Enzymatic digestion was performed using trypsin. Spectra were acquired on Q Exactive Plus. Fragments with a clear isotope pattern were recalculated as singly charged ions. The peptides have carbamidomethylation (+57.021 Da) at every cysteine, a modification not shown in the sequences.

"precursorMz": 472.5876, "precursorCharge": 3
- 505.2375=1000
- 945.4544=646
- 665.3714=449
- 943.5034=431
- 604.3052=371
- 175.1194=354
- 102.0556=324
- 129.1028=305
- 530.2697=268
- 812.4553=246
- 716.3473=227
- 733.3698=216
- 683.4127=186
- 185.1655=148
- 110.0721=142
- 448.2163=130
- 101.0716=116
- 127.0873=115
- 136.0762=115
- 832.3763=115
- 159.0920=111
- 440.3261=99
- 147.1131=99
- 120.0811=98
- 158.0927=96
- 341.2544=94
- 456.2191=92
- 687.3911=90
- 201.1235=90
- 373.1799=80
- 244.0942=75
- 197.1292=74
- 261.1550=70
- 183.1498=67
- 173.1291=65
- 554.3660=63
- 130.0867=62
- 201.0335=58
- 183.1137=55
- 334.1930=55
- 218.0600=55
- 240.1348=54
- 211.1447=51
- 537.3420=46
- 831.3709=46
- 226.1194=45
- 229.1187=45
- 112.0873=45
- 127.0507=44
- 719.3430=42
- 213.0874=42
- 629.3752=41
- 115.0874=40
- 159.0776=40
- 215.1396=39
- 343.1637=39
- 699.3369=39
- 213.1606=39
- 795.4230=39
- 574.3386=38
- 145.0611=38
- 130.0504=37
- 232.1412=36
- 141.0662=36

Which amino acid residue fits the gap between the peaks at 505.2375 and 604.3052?
The difference is 99.0677, which corresponds to valine (V), residue mass 99.0684.

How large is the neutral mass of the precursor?
1414.741 Da, where the mass equals 3 times (m/z − 1.00728).

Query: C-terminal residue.
R, that is, arginine.

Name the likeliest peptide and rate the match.
KIVVNEEVGDTGR
Posterior probability: 99%

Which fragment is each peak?
175.1194 y1, 232.1412 y2, 448.2163 y4, 505.2375 y5, 604.3052 y6, 341.2544 b3, 440.3261 b4, 554.3660 b5, 683.4127 b6, 812.4553 b7, 158.0927 y1-NH3, 537.3420 b5-NH3, 795.4230 b7-NH3, 343.1637 internal-VNE, 102.0556 imm. E, 112.0873 imm. R-NH3

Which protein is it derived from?
Formate dehydrogenase cytochrome b556 subunit (DN595_20680, A0AB37VCZ2), residues 94 to 106; the same sequence is also encoded elsewhere (other genes: 2).

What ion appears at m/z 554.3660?
The peak at m/z 554.3660 is the ion b5, which here means the first 5 residues (KIVVN), charge 1+.